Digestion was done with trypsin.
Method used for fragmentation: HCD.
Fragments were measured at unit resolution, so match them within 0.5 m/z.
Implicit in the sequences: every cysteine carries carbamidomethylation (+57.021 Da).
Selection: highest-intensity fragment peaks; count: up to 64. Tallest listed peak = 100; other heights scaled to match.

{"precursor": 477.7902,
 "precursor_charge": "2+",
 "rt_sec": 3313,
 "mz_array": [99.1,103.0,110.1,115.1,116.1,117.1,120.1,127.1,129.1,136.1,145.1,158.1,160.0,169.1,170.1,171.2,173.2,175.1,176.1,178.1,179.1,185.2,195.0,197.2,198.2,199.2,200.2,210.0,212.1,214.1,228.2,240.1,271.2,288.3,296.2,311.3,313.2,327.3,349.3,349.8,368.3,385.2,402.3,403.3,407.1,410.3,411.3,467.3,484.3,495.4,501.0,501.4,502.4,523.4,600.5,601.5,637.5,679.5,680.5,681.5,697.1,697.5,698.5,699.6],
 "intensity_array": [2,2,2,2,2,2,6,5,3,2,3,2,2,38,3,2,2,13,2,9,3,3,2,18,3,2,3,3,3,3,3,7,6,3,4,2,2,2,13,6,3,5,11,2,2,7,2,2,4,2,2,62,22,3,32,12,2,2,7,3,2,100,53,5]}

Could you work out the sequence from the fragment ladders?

The precursor appears at m/z 477.7902 with charge 2+; its neutral mass is 953.566 Da.

Beginning at water plus a proton (19.018), read the y ions from the C-terminus:
y1 175.1: +156.1 = R
y2 288.3: +113.2 = L/I
y3 402.3: +114.0 = N
y4 501.4: +99.1 = V
y5 600.5: +99.1 = V
y6 697.5: +97.0 = P
Beyond the last y ion, up to the whole peptide (MH+): 257.1 = a gap consistent with A + W, or C(+57.02) + P, or E + K/Q, or R + T

The steps fix (257.1 Da)PVVNLR, where a mass stands for residues that they leave open. Each L may be isoleucine.

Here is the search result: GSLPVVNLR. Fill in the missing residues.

257.1 Da is GSL, whose residues add up to 257.138.
Its calculated mass is 953.566 Da, and the precursor gives 953.566.

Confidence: 99%
Fragment annotation: 697.5 (y6), 501.4 (y4), 698.5 (y6 isotope), 600.5 (y5), 502.4 (y4 isotope), 349.3 (y6^2+), 175.1 (y1), 601.5 (y5 isotope), 402.3 (y3), 240.1 (b3-H2O), 680.5 (y6-NH3), 271.2 (y2-NH3), 127.1 (b2-H2O), 484.3 (y4-NH3), 145.1 (b2), 288.3 (y2), 681.5 (y6-NH3 isotope), 158.1 (y1-NH3), 679.5 (y6-H2O), 403.3 (y3 isotope)